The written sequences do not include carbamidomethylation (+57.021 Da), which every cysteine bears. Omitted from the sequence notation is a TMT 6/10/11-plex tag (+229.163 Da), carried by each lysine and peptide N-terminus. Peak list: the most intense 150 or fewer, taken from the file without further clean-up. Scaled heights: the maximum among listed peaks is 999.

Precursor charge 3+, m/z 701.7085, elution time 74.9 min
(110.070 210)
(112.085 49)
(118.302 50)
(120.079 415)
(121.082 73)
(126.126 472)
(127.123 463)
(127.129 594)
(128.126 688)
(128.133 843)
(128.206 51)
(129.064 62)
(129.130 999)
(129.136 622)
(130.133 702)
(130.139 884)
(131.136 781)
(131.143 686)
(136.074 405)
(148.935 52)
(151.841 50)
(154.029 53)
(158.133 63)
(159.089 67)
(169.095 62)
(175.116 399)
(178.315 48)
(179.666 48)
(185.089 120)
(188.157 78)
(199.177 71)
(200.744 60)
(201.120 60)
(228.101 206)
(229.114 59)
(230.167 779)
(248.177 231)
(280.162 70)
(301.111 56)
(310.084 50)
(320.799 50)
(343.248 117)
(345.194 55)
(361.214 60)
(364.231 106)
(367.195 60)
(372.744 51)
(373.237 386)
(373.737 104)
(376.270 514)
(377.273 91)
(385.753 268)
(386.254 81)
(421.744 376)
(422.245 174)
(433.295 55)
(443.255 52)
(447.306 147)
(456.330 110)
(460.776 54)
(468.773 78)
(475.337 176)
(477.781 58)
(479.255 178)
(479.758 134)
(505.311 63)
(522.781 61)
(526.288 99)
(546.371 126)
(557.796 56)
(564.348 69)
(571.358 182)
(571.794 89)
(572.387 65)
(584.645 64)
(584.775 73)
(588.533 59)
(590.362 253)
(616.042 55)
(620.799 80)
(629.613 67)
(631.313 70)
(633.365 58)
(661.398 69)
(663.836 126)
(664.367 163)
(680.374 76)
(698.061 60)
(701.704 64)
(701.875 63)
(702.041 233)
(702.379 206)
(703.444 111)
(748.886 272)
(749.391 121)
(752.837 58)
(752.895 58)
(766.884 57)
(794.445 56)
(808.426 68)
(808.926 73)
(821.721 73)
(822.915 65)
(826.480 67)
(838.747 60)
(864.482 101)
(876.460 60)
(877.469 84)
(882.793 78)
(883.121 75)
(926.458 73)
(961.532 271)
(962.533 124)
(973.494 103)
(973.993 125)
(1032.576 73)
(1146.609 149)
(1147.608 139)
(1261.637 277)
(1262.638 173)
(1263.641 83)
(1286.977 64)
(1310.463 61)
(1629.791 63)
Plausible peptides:
1. LIDRN(+0.98)DNAPSIGFVSVR: 99%
Mods: deamidation on N5
Theoretical neutral mass: 2102.1323 Da
Mass error: -13.6 ppm
Backbone bonds with an ion: 14 of 16
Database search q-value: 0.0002
Protein match: Protocadherin 17 (Pcdh17, Q5HZI5)
Observed mass: 2102.104 Da
Stretches of unproven order: F13-V14, S15-V16
Peak annotations:
175.116 y1
361.214 y3
664.367 y6
864.482 y8
961.532 y9
1032.576 y10
1146.609 y11
1261.637 y12
631.313 y12^2
766.884 y14^2
343.248 b1
456.330 b2
571.358 b3
364.231 b4^2
421.744 b5^2
479.255 b6^2
571.794 b8^2
663.836 b10^2
748.886 b12^2
443.255 y4-NH3
1629.791 y15-H2O
701.704 precursor^3
301.111 DNA internal
112.085 imm R-NH3
120.079 imm F
230.167 tag ion
126.126 reporter ion
127.123 reporter ion
127.129 reporter ion
128.126 reporter ion
128.133 reporter ion
129.130 reporter ion
129.136 reporter ion
130.133 reporter ion
130.139 reporter ion
131.136 reporter ion
131.143 reporter ion
121.082 imm F isotope
422.245 b5^2 isotope
479.758 b6^2 isotope
749.391 b12^2 isotope
962.533 y9 isotope
1147.608 y11 isotope
1262.638 y12 isotope
1263.641 y12 2nd isotope

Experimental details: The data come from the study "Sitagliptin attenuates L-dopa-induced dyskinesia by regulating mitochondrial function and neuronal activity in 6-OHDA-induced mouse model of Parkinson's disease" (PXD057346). Organism: Mus musculus. Digestion: trypsin. Precursors were fragmented using HCD; instrument: Orbitrap Exploris 240.